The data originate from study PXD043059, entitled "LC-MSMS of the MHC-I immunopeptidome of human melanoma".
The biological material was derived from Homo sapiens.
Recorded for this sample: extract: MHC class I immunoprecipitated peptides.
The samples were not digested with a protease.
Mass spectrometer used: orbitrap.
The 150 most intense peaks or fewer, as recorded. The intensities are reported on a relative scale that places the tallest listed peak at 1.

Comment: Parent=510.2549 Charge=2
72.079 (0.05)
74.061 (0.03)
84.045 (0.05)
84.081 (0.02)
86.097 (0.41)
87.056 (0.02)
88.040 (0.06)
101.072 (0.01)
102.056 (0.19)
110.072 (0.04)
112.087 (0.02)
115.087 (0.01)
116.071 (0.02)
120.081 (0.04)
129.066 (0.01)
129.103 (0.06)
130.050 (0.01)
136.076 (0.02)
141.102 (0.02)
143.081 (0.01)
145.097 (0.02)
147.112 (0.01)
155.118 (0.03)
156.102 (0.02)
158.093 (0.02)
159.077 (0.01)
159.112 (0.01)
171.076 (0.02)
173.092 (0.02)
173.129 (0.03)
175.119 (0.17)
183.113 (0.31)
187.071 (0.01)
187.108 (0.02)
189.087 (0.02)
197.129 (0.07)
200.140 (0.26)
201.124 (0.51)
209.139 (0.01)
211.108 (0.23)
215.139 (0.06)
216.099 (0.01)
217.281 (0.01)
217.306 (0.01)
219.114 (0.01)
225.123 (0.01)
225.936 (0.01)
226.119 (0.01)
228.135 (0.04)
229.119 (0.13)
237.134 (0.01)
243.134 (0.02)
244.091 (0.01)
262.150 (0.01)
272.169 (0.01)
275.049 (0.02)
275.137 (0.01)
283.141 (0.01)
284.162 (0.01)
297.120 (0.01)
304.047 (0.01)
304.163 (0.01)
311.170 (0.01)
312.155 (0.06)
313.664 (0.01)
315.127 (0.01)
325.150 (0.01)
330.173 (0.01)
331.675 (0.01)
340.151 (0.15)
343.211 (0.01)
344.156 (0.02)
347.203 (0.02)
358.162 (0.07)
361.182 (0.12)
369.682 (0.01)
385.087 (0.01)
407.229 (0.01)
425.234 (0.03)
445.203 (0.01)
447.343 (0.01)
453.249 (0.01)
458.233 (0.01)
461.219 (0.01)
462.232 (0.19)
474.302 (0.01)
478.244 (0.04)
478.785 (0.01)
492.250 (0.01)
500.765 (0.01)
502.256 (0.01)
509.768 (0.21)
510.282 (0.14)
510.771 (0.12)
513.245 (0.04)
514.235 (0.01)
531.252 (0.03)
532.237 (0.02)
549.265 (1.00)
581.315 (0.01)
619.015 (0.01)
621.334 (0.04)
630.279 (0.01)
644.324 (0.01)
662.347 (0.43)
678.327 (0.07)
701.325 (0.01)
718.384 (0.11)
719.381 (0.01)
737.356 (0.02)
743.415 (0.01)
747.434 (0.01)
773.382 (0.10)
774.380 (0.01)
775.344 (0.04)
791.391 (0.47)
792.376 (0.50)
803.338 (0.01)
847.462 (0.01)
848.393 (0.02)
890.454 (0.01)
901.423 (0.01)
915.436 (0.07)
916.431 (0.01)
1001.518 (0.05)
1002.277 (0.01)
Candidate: EVEISTGER
Confidence: secure
Matched intensity: 59%
Bond coverage: 8 of 8
Taxon: Homo sapiens
Residues the ladder does not order: none
Interpreted peaks: 72.08 (imm. V), 74.06 (imm. T), 84.05 (imm. E-H2O), 86.10 (imm. L/I), 102.06 (a1), 112.09 (imm. R-NH3), 158.09 (y1-NH3), 159.08 (int TG), 171.08 (int ST-H2O), 175.12 (y1), 187.07 (int GE), 189.09 (int ST), 201.12 (a2), 211.11 (b2-H2O), 215.14 (int EI-CO), 225.12 (int EI-H2O), 229.12 (b2), 243.13 (int EI), 275.14 (y5(2+)), 304.16 (y2), 331.68 (y6(2+)), 340.15 (b3-H2O), 344.16 (y3-NH3), 358.16 (b3), 361.18 (y3), 445.20 (y4-NH3), 462.23 (y4), 531.25 (y5-H2O), 532.24 (y5-NH3), 549.27 (y5), 662.35 (y6), 773.38 (y7-H2O), 774.38 (y7-H2O iso1), 791.39 (y7), 890.45 (y8)